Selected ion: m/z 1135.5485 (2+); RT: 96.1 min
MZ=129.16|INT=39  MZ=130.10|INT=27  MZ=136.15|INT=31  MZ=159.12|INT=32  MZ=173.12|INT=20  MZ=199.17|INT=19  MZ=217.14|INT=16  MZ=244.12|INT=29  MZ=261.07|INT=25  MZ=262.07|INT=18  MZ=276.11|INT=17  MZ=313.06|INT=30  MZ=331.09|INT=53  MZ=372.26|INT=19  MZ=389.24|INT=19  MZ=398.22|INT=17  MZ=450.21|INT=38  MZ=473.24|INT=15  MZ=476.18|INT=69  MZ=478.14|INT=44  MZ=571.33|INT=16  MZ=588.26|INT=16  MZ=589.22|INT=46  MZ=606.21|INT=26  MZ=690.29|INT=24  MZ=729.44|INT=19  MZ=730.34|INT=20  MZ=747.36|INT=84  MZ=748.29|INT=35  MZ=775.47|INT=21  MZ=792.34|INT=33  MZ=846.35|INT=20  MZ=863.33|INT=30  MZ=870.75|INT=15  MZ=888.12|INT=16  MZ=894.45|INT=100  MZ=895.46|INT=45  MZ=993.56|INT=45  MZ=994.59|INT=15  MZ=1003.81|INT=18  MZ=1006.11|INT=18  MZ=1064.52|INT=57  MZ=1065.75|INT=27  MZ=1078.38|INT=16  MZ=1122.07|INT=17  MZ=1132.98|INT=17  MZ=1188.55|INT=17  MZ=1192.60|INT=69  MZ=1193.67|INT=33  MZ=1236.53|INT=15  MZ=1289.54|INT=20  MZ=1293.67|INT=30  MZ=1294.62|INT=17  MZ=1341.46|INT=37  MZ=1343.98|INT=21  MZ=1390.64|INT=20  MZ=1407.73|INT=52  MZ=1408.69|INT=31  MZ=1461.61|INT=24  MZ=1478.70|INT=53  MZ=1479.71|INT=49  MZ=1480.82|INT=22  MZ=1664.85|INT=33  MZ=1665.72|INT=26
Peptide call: DTNFQWANTGAAVFGTLSQNK (confidence 99%)
Monoisotopic mass: 2269.0764 Da | Mass error: +2.7 ppm | Bonds covered: 16 of 20 | Order taken from the database: D1-T2, G10-A11, T16-L17, N20-K21
Assigned peaks:
y8+: 894.45
y7+: 747.36
y12+: 1192.60
y4+: 476.18
y10+: 1064.52
b3+: 331.09
y15+: 1478.70
y14+: 1407.73
y15+ 13C: 1479.71
y5+ or b5-NH3+: 589.22
y8+ 13C: 895.46
y9+: 993.56
b4+: 478.14
y1-H2O+: 129.16
a4+: 450.21
y7+ 13C: 748.29
b6+: 792.34
y16+: 1664.85
y12+ 13C: 1193.67
imm W: 159.12
y14+ 13C: 1408.69
b7+: 863.33
b3-H2O+: 313.06
y13+: 1293.67
y2-NH3+: 244.12
b5+: 606.21
y16+ 13C: 1665.72
y2+: 261.07
y6+: 690.29
y15-NH3+: 1461.61
y14-NH3+: 1390.64
y7-NH3+: 730.34
b7-NH3+: 846.35
y7-H2O+: 729.44
y3+: 389.24
b2-H2O+: 199.17
y13+ 13C: 1294.62
b11-H2O+: 1188.55
y5-H2O+: 571.33
y17-H2O++: 888.12
b9+: 1078.38
b5-H2O+: 588.26
b2+: 217.14
y9+ 13C: 994.59

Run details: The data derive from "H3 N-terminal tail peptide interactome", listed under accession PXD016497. Biological source: Xenopus laevis. Experimental condition: material: egg extract; extract: biotinylated H3.3 N-terminal tail peptide pull-down, streptavidin beads. Proteolysis was carried out with trypsin. MS/MS on Orbitrap Fusion, fragmentation by HCD. The fragment scans are low resolution (about ±0.5 m/z).